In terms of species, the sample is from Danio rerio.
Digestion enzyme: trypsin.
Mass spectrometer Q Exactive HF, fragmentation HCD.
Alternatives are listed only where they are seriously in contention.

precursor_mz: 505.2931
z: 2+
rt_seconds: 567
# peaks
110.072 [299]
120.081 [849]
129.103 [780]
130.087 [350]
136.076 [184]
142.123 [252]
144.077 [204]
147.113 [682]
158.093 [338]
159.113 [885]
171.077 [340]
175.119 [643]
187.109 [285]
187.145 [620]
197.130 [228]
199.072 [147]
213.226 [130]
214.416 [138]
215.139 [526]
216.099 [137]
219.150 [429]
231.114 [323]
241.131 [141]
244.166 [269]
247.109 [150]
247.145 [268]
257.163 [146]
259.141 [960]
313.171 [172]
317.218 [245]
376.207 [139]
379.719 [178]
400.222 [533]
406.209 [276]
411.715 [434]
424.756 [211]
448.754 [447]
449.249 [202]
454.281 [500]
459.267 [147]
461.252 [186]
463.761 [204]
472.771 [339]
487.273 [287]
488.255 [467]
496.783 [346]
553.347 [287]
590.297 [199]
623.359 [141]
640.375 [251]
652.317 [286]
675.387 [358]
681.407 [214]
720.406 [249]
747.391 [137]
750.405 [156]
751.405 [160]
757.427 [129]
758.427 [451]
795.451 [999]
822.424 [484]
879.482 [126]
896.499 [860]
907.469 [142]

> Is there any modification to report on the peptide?
Nope.

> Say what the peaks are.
{"y1": 147.113, "y3": 317.218, "y4": 454.281, "y5": 553.347, "y6": 681.407, "y7": 795.451, "y8": 896.499, "y8++": 448.754, "b2": 215.139, "y1-H2O": 129.103, "y1-NH3": 130.087, "y8-NH3": 879.482, "b2-H2O": 197.130, "a2": 187.145, "parent-NH3++": 496.783, "immonium H": 110.072}

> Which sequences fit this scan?
ITNQVHGLK (prob. 0.99)

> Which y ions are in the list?
y1, y3, y4, y5, y6, y7 and y8.

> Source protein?
26S proteasome non-ATPase regulatory subunit 7 (psmd7, Q7ZYX7), residues 191 to 199.

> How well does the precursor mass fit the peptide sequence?
Theory gives m/z 505.2931; the error is then 0.0 ppm.

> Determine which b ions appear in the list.
b2.